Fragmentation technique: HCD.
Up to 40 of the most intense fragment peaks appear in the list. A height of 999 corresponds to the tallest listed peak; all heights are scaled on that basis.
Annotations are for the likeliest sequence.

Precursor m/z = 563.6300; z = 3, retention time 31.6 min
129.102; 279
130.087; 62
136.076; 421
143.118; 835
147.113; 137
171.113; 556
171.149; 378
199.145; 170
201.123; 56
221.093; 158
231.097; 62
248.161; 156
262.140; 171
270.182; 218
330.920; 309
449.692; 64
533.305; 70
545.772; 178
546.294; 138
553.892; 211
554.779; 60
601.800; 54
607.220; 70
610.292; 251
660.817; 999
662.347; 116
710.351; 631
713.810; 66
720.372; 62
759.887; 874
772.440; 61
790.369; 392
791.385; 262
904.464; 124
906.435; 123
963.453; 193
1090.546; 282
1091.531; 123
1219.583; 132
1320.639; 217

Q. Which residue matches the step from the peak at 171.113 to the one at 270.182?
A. The gap amounts to 99.069; the matching residue is valine (V) at residue mass 99.068.

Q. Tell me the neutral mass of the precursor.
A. 1687.868 Da; that is (m/z − 1.00728) times 3.

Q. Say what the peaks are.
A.
ion	m/z
y1+ +K	147.113
y2+ +T	248.161
y4+ +RE	533.305
y5+ +E	662.347
y6+ +E	791.385
y9+ +GEL	1090.546
y9++	545.772
y10+ +E	1219.583
y10++	610.292
y11+ +T	1320.639
y11++	660.817
y12++ +V	710.351
y13++ +V	759.887
b2+ +AV	171.113
b3+ +V	270.182
y1-H2O+	129.102
y1-NH3+	130.087
a2+	143.118
internal VV-CO	171.149
internal VV	199.145
internal VT	201.123
internal TE	231.097

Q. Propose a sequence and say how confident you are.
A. AVVVTEGELEERETK
Probability correct: 0.99

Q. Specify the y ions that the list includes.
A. y1, y2, y4, y5, y6, y9, y10, y11, y12 and y13.